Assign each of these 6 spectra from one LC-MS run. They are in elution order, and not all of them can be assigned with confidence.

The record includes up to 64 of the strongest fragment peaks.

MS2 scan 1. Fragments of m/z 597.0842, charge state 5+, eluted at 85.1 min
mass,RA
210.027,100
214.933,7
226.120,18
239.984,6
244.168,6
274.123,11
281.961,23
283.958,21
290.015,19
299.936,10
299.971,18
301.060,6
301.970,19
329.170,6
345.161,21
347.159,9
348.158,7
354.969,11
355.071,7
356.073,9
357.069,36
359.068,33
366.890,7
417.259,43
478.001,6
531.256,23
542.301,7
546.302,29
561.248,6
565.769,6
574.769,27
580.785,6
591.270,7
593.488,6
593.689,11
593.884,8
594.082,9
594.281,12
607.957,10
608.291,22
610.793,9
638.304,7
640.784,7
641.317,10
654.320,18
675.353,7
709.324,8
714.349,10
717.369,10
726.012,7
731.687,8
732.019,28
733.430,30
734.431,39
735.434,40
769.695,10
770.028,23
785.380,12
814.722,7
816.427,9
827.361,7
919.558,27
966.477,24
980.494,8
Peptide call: unidentified

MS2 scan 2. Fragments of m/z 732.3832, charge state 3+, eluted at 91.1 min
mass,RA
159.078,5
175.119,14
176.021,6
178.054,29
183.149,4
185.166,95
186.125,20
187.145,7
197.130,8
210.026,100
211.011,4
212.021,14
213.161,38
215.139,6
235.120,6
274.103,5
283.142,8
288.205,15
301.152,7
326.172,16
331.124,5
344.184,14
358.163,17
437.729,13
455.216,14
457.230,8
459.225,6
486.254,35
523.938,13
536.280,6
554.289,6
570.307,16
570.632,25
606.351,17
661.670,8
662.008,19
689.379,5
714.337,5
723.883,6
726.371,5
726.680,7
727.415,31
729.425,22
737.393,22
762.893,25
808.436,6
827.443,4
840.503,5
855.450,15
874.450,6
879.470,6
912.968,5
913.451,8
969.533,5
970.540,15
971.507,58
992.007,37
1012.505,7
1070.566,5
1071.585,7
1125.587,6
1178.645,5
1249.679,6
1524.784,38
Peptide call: LVSADGKPIEEVPHM[Oxidation]GISATK - unlikely
Assignments: y14 (1524.784) | y14^2 (762.893) | y16^2 (855.450) | y17^2 (912.968) | y19^2 (992.007) | y19^3 (661.670) | b2 (213.161) | b5 (486.254) | b11^2 (570.307) | a2 (185.166) | precursor-18^3 (726.371) | internal-SAD (274.103) | internal-DGK (301.152) | internal-EVP (326.172) | internal-SADG (331.124) | internal-EEV (358.163) | internal-EEVP (455.216)

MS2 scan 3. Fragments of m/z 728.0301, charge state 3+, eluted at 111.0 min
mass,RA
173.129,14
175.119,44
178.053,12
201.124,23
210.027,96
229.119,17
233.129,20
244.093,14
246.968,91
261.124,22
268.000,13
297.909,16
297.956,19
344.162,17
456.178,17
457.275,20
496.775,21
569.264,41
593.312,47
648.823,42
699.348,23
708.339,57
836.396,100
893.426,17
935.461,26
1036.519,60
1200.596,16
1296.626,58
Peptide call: ETADGLVVTPYTVQDSSMLR - probable
Assignments: y1 (175.119) | y5 (593.312) | y6 (708.339) | y7 (836.396) | y8 (935.461) | y9 (1036.519) | y11 (1296.626) | y11^2 (648.823) | y12^2 (699.348) | b5-18 (456.178) | b6-18 (569.264) | internal-VT-28 (173.129) | internal-VT (201.124) | internal-PY-28 (233.129) | internal-QD (244.093) | internal-PY (261.124)

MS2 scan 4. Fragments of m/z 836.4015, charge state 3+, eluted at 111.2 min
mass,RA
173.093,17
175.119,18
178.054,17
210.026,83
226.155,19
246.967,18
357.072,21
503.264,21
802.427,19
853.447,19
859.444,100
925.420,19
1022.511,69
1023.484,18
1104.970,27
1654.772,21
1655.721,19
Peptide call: EAAGEAPKVPEENYYGWLVNDR - probable
Assignments: y1 (175.119) | y4 (503.264) | y6 (802.427) | y7 (859.444) | y8 (1022.511) | y13 (1654.772) | b9 (853.447) | a2 (173.093) | internal-PK (226.155)

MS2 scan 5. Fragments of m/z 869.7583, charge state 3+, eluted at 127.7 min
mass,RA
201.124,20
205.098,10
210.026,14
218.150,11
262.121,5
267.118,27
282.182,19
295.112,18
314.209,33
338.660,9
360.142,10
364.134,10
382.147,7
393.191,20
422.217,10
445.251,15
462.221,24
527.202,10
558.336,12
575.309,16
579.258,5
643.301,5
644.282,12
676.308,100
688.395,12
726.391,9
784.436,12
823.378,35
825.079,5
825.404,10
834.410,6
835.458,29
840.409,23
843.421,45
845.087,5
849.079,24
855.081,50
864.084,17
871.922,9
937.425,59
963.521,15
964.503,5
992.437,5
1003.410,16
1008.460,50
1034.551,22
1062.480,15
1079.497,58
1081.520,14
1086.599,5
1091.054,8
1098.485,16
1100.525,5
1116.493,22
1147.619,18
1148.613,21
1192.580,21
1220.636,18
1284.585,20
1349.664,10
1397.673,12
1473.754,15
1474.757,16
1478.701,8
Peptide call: none found

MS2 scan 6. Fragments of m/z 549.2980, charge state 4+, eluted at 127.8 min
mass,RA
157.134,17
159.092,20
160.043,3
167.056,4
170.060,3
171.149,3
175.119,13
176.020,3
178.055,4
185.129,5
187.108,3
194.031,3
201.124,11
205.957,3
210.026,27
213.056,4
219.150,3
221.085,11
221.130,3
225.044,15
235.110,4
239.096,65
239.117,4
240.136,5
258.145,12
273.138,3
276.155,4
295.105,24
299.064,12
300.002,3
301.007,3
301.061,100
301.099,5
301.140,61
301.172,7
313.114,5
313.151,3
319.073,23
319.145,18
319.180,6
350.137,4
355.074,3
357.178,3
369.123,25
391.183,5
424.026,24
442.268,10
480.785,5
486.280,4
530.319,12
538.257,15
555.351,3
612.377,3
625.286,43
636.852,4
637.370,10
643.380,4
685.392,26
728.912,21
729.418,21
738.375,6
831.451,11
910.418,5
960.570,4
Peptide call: no peptide assigned

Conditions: Digestion was done with trypsin. Measurements were performed with Q Exactive as the instrument.